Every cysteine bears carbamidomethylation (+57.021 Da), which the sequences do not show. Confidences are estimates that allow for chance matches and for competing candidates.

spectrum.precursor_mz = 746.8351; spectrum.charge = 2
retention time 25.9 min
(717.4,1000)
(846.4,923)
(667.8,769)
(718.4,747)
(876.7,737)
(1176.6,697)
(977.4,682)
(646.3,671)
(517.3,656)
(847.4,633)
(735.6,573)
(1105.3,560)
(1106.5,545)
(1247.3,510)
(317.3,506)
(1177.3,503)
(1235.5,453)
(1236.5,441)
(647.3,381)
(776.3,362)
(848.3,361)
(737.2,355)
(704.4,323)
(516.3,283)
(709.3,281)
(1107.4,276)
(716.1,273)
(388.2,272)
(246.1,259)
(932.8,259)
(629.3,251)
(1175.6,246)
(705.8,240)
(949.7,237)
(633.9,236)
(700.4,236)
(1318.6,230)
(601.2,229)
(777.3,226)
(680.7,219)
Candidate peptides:
#1 SAVEEMEAEEAAAR (99%)
PTMs: none; Calculated mass: 1491.6511 Da; Precursor mass error: +3.0 ppm; Share of listed intensity explained: 61%; Protein match: Dickkopf WNT signaling pathway inhibitor 3 (Dkk3, A0ABK0L6Y5); Protein positions: 67-80; Species: Rattus norvegicus; Observed mass: 1491.656 Da
Interpreted peaks: y2 at 246.1; y3 at 317.3; y4 at 388.2; b5 at 516.3; y5 at 517.3; b6-H2O or y6-NH3 at 629.3; y6 at 646.3; y12++ at 667.8; y7-NH3 at 700.4; y7 at 717.4; b7 at 776.3; b7 M+1 at 777.3; y8 at 846.4; y9 at 977.4; b10 at 1105.3; y10 at 1106.5; y10 M+1 at 1107.4; b11 at 1176.6; y11 at 1235.5; y11 M+1 at 1236.5; b12 at 1247.3; b13 at 1318.6

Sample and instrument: Material from Rattus norvegicus was analysed. The sample: strain: Brown Norway; material: retina; health: ocular hypertension; treatment: hypertonic saline episcleral vein injection; time: 3 weeks after ocular hypertension. Digestion was done with trypsin. Note that the instrument was LTQ Orbitrap Velos. Fragments were measured at unit resolution, so match them within 0.5 m/z.